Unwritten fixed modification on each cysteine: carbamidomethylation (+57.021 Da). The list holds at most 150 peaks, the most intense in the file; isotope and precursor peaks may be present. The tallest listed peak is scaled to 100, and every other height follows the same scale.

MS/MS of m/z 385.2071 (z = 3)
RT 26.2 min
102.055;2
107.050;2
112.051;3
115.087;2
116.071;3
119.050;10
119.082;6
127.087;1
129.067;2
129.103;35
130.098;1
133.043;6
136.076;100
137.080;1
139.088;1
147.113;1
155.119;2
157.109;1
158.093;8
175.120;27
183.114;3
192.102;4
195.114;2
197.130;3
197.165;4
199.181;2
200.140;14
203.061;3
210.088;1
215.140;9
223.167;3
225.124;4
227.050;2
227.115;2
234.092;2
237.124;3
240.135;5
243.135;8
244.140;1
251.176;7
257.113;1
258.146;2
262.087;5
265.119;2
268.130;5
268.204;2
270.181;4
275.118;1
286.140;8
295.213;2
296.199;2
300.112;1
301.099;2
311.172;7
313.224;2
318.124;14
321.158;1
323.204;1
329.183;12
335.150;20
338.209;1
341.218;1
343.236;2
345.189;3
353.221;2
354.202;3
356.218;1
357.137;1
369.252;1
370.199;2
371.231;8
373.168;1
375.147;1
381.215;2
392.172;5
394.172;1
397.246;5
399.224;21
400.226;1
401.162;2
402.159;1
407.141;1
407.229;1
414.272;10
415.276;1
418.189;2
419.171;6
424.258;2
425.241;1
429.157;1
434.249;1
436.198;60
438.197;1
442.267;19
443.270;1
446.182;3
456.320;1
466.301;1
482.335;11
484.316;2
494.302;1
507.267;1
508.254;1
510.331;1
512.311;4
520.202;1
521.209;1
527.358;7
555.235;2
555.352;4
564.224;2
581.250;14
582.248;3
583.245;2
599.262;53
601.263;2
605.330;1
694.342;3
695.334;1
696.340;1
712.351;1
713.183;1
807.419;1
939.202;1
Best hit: AKELIYTCR (confidence 99%)
Mods: only the fixed ones | Monoisotopic mass: 1152.5961 Da | Intensity explained: 68% | Bonds covered: 7 of 8 | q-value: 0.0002 | Source protein: 3-hydroxybutyryl-CoA dehydratase (crt, A0A0B7GTK2) | Location: 156-164 | Precursor neutral mass: 1152.599 Da | Stretches of unproven order: A1-K2
Marked peaks:
ion	m/z
imm Y	136.076
y3	436.198
y4	599.262
y1	175.120
y2	335.150
b4	442.267
y4-H2O	581.250
b2	200.140
y2-NH3	318.124
b3	329.183
a4	414.272
internal-EL-CO	215.140
internal-EL	243.135
internal-KEL	371.231
y1-NH3	158.093
a5	527.358
b3-H2O	311.172
imm C(cam)	133.043
y3-NH3	419.171
internal-TC	262.087
internal-KE-H2O	240.135
b5	555.352
internal-EL-H2O	225.124
internal-YT-CO	237.124
y4-H2O M+1	582.248
b2-NH3	183.114
y5-H2O	694.342
internal-KELI	484.316
internal-KEL-H2O	353.221
internal-KE	258.146
imm E	102.055
internal-YT	265.119
y3-H2O	418.189
internal-TC-CO	234.092
b4-H2O	424.258
internal-EL M+1	244.140
internal-ELI	356.218
y3-NH3++	210.088
imm Y M+1	137.080
y1-H2O	157.109
y5	712.351
b4-NH3	425.241
internal-ELI-H2O	338.209
b4 M+1	443.270
y6-H2O	807.419
a4 M+1	415.276

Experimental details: Recorded for this sample: material: cell pellet. Proteolysis: trypsin. Analysis was carried out on Q Exactive.